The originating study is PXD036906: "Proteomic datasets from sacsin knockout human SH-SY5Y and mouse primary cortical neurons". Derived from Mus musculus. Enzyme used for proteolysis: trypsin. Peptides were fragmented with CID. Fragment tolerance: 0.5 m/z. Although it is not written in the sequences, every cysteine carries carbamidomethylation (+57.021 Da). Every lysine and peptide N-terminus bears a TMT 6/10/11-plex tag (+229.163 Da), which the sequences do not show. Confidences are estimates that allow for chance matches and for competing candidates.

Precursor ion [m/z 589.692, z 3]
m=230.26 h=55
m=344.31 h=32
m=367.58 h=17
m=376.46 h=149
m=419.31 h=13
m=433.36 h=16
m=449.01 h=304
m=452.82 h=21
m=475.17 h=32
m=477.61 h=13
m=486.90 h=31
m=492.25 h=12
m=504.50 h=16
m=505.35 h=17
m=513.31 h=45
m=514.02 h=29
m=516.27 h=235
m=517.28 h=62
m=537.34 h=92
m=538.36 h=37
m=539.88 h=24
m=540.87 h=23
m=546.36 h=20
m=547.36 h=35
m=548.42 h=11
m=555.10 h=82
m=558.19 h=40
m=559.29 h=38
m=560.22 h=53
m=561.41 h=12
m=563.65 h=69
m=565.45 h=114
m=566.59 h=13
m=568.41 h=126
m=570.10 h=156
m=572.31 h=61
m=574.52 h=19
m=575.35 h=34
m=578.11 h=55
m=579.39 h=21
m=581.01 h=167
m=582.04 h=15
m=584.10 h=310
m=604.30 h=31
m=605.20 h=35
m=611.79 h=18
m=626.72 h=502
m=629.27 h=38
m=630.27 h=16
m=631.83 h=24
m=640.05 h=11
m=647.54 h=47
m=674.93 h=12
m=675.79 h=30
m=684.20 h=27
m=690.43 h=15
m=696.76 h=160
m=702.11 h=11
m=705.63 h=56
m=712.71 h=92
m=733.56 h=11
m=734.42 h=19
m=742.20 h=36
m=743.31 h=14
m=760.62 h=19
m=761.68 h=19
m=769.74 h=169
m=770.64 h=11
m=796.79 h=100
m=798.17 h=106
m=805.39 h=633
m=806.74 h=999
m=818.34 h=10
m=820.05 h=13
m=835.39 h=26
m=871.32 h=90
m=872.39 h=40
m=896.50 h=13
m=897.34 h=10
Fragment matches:
376.46  y1 +K
449.01  y3²⁺ +YK
513.31  y4²⁺ +E
570.10  y5²⁺ +L
626.72  y6²⁺ +I
684.20  y7²⁺ +D
712.71  y8²⁺ +G
344.31  b1 +N
516.27  b3 +GD
629.27  b4 +I
871.32  b6 +LE
696.76  b8²⁺ +YK
584.10  parent-H2O³⁺
517.28  b3+i
630.27  b4+i
872.39  b6+i
Rank 1: NGDILEYKK - 99%
Modifications: only the fixed ones
Intensity explained: 36%
Bond coverage: 7 of 8
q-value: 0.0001
Precursor neutral mass: 1766.054 Da